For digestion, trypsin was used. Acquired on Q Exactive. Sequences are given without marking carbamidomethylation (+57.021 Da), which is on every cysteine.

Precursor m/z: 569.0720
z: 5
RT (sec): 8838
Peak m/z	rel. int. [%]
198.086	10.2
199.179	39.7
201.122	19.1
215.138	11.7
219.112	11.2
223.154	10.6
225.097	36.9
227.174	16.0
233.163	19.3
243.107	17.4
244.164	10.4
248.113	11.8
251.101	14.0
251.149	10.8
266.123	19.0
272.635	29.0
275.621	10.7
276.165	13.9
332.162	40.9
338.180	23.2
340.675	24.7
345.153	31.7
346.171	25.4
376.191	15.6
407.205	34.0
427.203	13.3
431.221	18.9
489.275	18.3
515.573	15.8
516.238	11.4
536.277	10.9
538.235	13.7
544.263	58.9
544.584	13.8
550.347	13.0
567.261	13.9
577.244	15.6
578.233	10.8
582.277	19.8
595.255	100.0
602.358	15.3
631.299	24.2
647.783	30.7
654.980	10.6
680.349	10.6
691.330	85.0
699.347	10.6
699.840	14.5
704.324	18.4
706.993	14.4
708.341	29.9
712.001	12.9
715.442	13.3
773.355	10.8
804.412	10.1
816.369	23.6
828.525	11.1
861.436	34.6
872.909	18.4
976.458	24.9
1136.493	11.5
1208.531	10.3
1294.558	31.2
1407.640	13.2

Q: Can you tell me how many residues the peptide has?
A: It contains 27 residues.

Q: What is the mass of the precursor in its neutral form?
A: Computed: 2840.324 Da. Method: (m/z − 1.00728) × 5.

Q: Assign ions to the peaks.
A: {"276.165": "y2", "407.205": "y3", "544.263": "y4", "272.635": "y4++", "691.330": "y5", "346.171": "y5++", "804.412": "y6", "861.436": "y7", "431.221": "y7++", "976.458": "y8", "1136.493": "y9", "1294.558": "y11", "647.783": "y11++", "1407.640": "y12", "704.324": "y12++", "515.573": "y13+++", "816.369": "y14++", "544.584": "y14+++", "872.909": "y15++", "582.277": "y15+++", "631.299": "y16+++", "654.980": "y17+++", "712.001": "y19+++", "266.123": "b3", "538.235": "b6", "595.255": "b7", "708.341": "b8", "248.113": "b3-H2O", "577.244": "b7-H2O", "578.233": "b7-NH3", "567.261": "a7", "201.122": "internal LS", "219.112": "internal AF", "223.154": "internal HI-CO", "225.097": "internal HS", "243.107": "internal GQG", "251.149": "internal HI", "338.180": "internal LSH"}

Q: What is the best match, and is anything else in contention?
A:
  GAHSGQGLGNAFLSHISACDGIFHMTR (prob. 99%)

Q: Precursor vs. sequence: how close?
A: Calculated m/z: 569.0720; error: 0.0 ppm.